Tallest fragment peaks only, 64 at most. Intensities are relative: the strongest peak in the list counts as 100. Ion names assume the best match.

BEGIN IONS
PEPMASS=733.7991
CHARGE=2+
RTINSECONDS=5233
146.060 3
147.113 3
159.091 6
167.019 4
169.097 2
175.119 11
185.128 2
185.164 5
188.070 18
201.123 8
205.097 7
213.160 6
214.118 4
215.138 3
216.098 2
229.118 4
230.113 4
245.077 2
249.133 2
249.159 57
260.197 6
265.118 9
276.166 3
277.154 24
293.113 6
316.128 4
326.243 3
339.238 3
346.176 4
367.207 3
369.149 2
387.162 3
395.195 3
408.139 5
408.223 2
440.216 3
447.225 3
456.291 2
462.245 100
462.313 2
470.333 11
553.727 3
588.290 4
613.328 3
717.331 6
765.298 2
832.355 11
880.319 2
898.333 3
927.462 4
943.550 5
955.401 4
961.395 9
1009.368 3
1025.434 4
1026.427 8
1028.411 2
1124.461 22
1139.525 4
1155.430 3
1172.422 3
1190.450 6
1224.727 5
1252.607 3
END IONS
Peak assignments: 175.119 (y1+), 276.166 (y2+), 462.245 (y3+), 898.333 (y7+), 1190.450 (y9+), 277.154 (b2+), 440.216 (b3+), 765.298 (y6-H2O+), 880.319 (y7-H2O+), 1009.368 (y8-H2O+), 1172.422 (y9-H2O+), 249.159 (a2+), 245.077 (ED internal), 265.118 (YE-CO internal), 293.113 (YE internal), 408.139 (YED internal), 159.091 (immonium W)
Shortlist:
#1 YLYEDEGC[+31.9898]WTR (confidence 0.75)
#2 YLYEDEGCW[+31.9898]TR (confidence 0.10)
#3 none of these (confidence 0.15)
These differ only in where the modification sits.

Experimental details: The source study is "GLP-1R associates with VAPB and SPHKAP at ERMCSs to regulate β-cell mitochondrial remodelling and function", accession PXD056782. Source species: Rattus norvegicus. Enzyme used for proteolysis: trypsin. The spectra come from Q Exactive, and fragmentation was by HCD.